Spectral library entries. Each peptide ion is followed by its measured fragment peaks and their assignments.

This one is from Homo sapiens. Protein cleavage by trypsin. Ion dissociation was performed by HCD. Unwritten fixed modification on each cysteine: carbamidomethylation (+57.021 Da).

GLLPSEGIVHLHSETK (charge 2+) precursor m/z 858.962
110.071 4 <imm(H)>
139.086 4
143.117 16 <a2>
147.113 4 <y1>
167.081 8 <internal PS-H2O>
171.112 25 <b2>
174.375 5
185.092 11 <internal PS>
199.770 5
248.159 33 <y2>
296.124 12 <internal PSE-H2O>
314.132 11 <internal PSE>
320.129 6
320.165 6
327.590 6
359.193 8 <y3-H2O>
371.154 12 <internal PSEG>
382.600 6
456.243 28
462.077 7
464.233 30 <y4>
484.237 25 <internal PSEGI>
561.316 10
583.296 12
601.291 42 <y5>
610.498 9
616.324 9 <y11-H2O²⁺>
626.353 8
714.377 12 <y6>
717.370 100 <y13²⁺>
774.404 10
833.448 12
851.441 44 <y7>
852.430 34
950.496 46 <y8>
1120.608 25 <y10>
1186.570 11
1336.683 13 <y12>
1433.731 42 <y13>
1434.752 52
ID confidence: near certain, 99%

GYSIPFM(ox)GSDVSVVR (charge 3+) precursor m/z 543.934
120.080 47 <imm(F)>
129.102 8
136.075 48 <imm(Y)>
147.111 19
173.127 41 <internal SI-CO>
175.118 25 <y1>
193.096 100 <a2>
199.180 37
201.122 25 <internal SI>
214.084 10
217.133 41 <internal PF-CO>
221.090 30 <b2>
227.174 19
245.126 30 <internal PF>
267.115 9
274.185 10 <y2>
290.111 36 <b3-H2O>
300.152 17
308.121 32 <b3>
375.200 16
392.159 19 <internal PFM(ox)>
460.286 47 <y4>
537.641 7
559.353 27 <y5>
561.914 21
573.292 18 <y11-CH4SO²⁺>
573.795 22 <y11-CH4SO²⁺+i>
579.923 19
605.296 47 <y11²⁺>
613.376 18
651.240 9 <internal PFM(ox)GSD>
674.376 24 <y6>
680.362 7
793.432 8
818.431 53 <y8>
861.439 18
901.466 9 <y9-CH4SO>
902.461 9
965.458 26 <y9>
966.442 8
ID confidence: near certain, 99%

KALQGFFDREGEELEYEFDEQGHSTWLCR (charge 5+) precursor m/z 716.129
120.081 20 <imm(F)>
129.102 35
136.076 100 <imm(Y)>
175.119 15 <y1>
265.118 19 <internal EY-CO>
293.113 20 <internal EY>
313.223 12 <b3>
448.234 15 <y3>
564.314 14
628.787 15
634.311 20 <y4>
686.294 13 <y11-NH3²⁺>
689.839 18 <b12²⁺>
694.805 26 <y11²⁺>
695.303 29 <y11²⁺+i>
734.367 16
740.367 14
740.866 19
754.361 76 <b13²⁺>
759.837 13
768.337 38 <y12²⁺>
768.839 46 <y12²⁺+i>
796.909 14
797.408 21
808.408 14
810.904 28 <b14²⁺>
811.406 43 <b14²⁺+i>
822.391 39 <y6>
824.852 13
832.857 20 <y13²⁺>
875.423 52 <b15²⁺>
875.926 66 <b15²⁺+i>
907.992 15
914.387 18 <y14²⁺>
914.891 36 <y14²⁺+i>
952.006 16
957.456 22
959.458 13 <y7>
1016.465 25 <y8>
1021.984 13
ID confidence: near certain, 99%

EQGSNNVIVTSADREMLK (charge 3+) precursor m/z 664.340
129.067 45
129.104 66 <y1-H2O>
130.087 23 <y1-NH3>
136.077 33
147.114 49 <y1>
185.167 19
199.182 22
201.125 29 <internal VT>
212.105 19
240.100 58 <b2-H2O>
258.110 16 <b2>
260.199 20 <y2>
297.121 20 <b3-H2O>
305.994 26
313.028 16
337.026 16
525.770 22 <y9²⁺>
549.316 17
550.267 21
575.306 46 <y10²⁺>
631.847 69 <y11²⁺>
635.878 72
654.369 27
681.387 36 <y12²⁺>
681.878 25
738.405 40 <y13²⁺>
768.934 19
787.418 16
795.425 22 <y14²⁺>
824.424 18
825.459 19
839.440 18
867.453 100 <y16²⁺>
882.024 38
939.452 16
949.487 16 <y8>
1050.532 57 <y9>
1116.537 25
1149.609 48 <y10>
1262.688 35 <y11>
ID confidence: near certain, 99%

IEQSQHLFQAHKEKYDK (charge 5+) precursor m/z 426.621
120.081 24 <imm(F)>
129.066 58
129.102 100 <y1-H2O>
130.086 49 <y1-NH3>
136.076 20 <imm(Y)>
147.113 50 <y1>
175.119 19
195.077 17
199.072 22
209.104 18
212.103 17
215.139 55 <a2>
221.104 19
223.156 27
226.119 19
240.098 46
240.135 17
243.134 20 <b2>
249.098 26
251.150 34
262.140 39 <y2>
266.162 18
274.188 25
353.157 20 <internal SQH>
362.183 17
362.690 40
436.193 20
464.189 25
474.250 19 <y7²⁺>
515.272 21 <y12³⁺>
553.297 16 <y4>
565.287 24 <y9-NH3²⁺>
575.221 18
577.272 31
647.335 26 <y10²⁺>
664.330 31 <y5-H2O>
682.340 31 <y5>
698.359 32
704.377 16
810.437 35 <y6>
ID confidence: near certain, 99%